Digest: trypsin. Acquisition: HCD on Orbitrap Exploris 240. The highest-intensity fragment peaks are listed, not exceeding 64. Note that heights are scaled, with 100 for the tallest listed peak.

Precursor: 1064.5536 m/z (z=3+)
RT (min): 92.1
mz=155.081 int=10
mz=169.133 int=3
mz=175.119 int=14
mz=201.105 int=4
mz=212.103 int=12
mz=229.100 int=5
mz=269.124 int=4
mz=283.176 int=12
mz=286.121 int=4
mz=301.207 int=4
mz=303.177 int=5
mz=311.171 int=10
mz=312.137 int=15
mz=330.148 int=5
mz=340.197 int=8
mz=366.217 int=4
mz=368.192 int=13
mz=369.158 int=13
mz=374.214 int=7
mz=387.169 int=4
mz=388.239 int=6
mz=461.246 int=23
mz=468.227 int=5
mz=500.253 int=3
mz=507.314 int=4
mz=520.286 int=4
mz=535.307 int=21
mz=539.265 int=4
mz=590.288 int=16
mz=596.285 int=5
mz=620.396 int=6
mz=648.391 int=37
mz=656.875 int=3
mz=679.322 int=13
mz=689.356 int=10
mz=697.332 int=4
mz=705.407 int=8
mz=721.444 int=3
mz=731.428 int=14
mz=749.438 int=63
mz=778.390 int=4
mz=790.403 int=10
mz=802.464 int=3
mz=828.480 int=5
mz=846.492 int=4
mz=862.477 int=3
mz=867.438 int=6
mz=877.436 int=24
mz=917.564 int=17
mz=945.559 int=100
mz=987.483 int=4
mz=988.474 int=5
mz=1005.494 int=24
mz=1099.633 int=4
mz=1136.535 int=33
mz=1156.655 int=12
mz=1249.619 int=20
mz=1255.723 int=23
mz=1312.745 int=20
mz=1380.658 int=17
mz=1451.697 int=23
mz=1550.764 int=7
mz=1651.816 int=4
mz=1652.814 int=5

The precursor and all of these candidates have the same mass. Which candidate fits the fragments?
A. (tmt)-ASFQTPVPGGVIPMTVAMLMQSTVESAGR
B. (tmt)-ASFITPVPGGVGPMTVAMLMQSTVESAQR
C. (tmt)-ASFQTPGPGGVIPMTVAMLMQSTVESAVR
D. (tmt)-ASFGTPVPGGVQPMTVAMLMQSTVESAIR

(tmt)-ASFITPVPGGVGPMTVAMLMQSTVESAQR, listed as B. For the b and y ions, the match counts are 6 for A, 26 for B, 5 for C and 5 for D.

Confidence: confident
Fragment ions:
mz,ion
175.119,y1
303.177,y2
374.214,y3
461.246,y4
590.288,y5
689.356,y6
790.403,y7
877.436,y8
1005.494,y9
1136.535,y10
1249.619,y11
1380.658,y12
1451.697,y13
1550.764,y14
1651.816,y15
301.207,b1
388.239,b2
535.307,b3
648.391,b4
749.438,b5
846.492,b6
945.559,b7
1099.633,b9
1156.655,b10
1255.723,b11
1312.745,b12
987.483,y9-H2O
988.474,y9-NH3
731.428,b5-H2O
828.480,b6-H2O
507.314,a3
620.396,a4
721.444,a5
917.564,a7
155.081,internal PG
201.105,internal PM-CO
212.103,internal PGG
229.100,internal PM
286.121,internal GPM
311.171,internal VPGG
312.137,internal PMT-H2O
330.148,internal PMT
368.192,internal PGGVG
387.169,internal GPMT
500.253,internal PMTVA
1652.814,y15 M+1